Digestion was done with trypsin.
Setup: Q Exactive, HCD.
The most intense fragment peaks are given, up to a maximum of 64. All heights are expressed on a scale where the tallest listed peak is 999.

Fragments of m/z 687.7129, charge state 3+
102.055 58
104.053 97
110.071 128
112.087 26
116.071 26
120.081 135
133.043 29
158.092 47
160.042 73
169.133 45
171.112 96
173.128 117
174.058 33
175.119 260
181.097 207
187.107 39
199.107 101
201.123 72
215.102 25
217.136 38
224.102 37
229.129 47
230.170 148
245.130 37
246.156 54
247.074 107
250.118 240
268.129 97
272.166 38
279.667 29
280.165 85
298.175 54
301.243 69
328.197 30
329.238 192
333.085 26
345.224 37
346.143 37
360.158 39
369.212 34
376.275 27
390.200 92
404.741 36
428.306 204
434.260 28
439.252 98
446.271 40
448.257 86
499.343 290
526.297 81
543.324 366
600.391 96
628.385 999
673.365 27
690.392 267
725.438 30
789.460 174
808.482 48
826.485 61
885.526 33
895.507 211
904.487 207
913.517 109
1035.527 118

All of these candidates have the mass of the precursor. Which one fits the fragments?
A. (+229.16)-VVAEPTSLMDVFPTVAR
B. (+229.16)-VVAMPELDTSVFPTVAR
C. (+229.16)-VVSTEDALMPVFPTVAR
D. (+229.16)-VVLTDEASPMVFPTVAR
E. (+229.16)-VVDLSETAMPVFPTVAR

A ((+229.16)-VVAEPTSLMDVFPTVAR).

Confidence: firm, 99%
Ion assignments: 175.119 (y1), 246.156 (y2), 345.224 (y3), 446.271 (y4), 543.324 (y5), 272.166 (y5^2+), 690.392 (y6), 789.460 (y7), 904.487 (y8), 1035.527 (y9), 329.238 (b1), 428.306 (b2), 499.343 (b3), 628.385 (b4), 725.438 (b5), 826.485 (b6), 913.517 (b7), 158.092 (y1-NH3), 229.129 (y2-NH3), 328.197 (y3-NH3), 526.297 (y5-NH3), 673.365 (y6-NH3), 808.482 (b6-H2O), 895.507 (b7-H2O), 301.243 (a1), 600.391 (a4), 885.526 (a7), 171.112 (VA internal), 173.128 (SL-CO internal), 181.097 (PT-H2O internal), 187.107 (DV-CO internal), 199.107 (PT internal), 201.123 (SL internal), 215.102 (DV internal), 217.136 (LM-CO internal), 245.130 (LM internal), 247.074 (MD internal), 280.165 (PTV-H2O internal), 298.175 (PTV internal), 346.143 (MDV internal), 360.158 (LMD internal), 369.212 (PTVA internal), 102.055 (imm E), 104.053 (imm M), 112.087 (imm R-NH3), 120.081 (imm F), 230.170 (intact tag)